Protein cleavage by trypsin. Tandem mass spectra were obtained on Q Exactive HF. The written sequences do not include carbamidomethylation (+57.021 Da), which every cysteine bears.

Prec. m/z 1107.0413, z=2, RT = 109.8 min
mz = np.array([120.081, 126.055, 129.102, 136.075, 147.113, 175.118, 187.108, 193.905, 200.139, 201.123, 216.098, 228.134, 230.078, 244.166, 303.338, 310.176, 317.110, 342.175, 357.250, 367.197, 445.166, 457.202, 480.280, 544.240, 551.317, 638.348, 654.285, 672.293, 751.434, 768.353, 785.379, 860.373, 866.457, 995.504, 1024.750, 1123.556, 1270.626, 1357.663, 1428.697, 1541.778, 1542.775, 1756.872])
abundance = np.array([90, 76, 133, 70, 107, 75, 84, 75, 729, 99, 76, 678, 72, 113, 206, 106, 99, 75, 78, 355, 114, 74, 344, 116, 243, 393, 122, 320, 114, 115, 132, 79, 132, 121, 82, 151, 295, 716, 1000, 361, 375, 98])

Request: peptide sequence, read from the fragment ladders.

The precursor has m/z 1107.0413 and charge 2+, which gives a neutral mass of 2212.068 Da.

The y-ion series, read from the C-terminus, with a start of 19.018 (water plus a proton):
y1 147.113: +128.095 = K
y2 310.176: +163.063 = Y
y3 367.197: +57.021 = G
y4 480.280: +113.083 = L/I
y5 551.317: +71.037 = A
y6 638.348: +87.031 = S
y7 751.434: +113.086 = L/I
y8 866.457: +115.023 = D
y9 995.504: +129.047 = E
y10 1123.556: +128.052 = Q
y11 1270.626: +147.070 = F
y12 1357.663: +87.037 = S
y13 1428.697: +71.034 = A
y14 1541.778: +113.081 = L/I
y16 1756.872: +215.094 = a gap that could be N + T, or Q + S
From the end of the y ladder to the whole peptide (MH+): 456.20 = an unread stretch

For the b series, read from the N-terminus and start from a proton (1.007):
b2 228.134: +227.127 = a gap that could be A + R, or L/I + N, or Q + V
b3 342.175: +114.041 = N
b4 457.202: +115.027 = D
b5 544.240: +87.038 = S
b6 672.293: +128.053 = Q
b7 785.379: +113.086 = L/I

Partial sequence: <gap 227.127>NDSQLASFQEDLSALGYK. L stands for leucine or isoleucine, which have the same mass.

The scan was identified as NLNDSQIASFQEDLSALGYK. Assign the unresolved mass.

NL weighs 227.127, for the gap of 227.127.
Whole peptide: calculated 2212.065 Da, measured 2212.068.

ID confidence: 99%
Fragment ions: 120.081: imm. F | 129.102: y1-H2O | 136.075: imm. Y | 147.113: y1 | 200.139: a2 | 201.123: int. LS | 216.098: int. SQ | 228.134: b2 | 230.078: int. ND | 310.176: y2 | 317.110: int. NDS | 342.175: b3 | 367.197: y3 | 445.166: int. NDSQ | 457.202: b4 | 480.280: y4 | 544.240: b5 | 551.317: y5 | 638.348: y6 | 654.285: b6-H2O | 672.293: b6 | 751.434: y7 | 768.353: b7-NH3 | 785.379: b7 | 866.457: y8 | 995.504: y9 | 1123.556: y10 | 1270.626: y11 | 1357.663: y12 | 1428.697: y13 | 1541.778: y14 | 1542.775: y14 M+1 | 1756.872: y16